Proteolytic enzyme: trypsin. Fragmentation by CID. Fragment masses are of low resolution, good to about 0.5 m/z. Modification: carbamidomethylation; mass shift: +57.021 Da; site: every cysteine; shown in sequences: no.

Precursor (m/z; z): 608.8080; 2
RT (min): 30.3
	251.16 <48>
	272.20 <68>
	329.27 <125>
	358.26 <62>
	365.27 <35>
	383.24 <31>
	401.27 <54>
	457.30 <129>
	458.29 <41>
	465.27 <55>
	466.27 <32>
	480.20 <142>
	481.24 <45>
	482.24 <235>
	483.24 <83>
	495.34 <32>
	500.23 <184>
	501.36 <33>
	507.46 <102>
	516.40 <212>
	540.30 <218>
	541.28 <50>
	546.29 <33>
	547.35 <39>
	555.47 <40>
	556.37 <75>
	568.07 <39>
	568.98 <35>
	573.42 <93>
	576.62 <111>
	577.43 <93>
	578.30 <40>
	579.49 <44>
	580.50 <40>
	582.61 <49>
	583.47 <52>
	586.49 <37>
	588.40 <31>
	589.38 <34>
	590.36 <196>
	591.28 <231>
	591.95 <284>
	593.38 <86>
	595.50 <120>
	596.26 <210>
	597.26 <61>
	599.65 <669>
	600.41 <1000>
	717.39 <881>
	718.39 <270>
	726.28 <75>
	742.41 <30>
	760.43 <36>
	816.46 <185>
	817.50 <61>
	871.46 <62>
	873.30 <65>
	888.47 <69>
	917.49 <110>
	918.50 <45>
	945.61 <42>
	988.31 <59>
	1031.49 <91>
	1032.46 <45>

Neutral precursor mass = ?
1215.601 Da, the result of (m/z minus 1.00728) times 2.

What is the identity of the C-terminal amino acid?
Arginine (R).

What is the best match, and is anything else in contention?
GQNTVLM[Oxidation]QGPR
ID confidence: 0.99

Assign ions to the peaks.
y3 329.27; b4-H2O 383.24; b4 401.27; y4 457.30; y4 M+1 458.29; b5-H2O 482.24; b5 500.23; b5 M+1 501.36; y9-H2O++ 507.46; y9++ 516.40; b6-NH3 596.26; b6-NH3 M+1 597.26; precursor-H2O++ 599.65; y6 717.39; y6 M+1 718.39; b7-H2O 742.41; b7 760.43; y7 816.46; y7 M+1 817.50; b8-NH3 871.46; b8 888.47; y8 917.49; y8 M+1 918.50; b9 945.61; y9 1031.49; y9 M+1 1032.46

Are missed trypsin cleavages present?
No, none.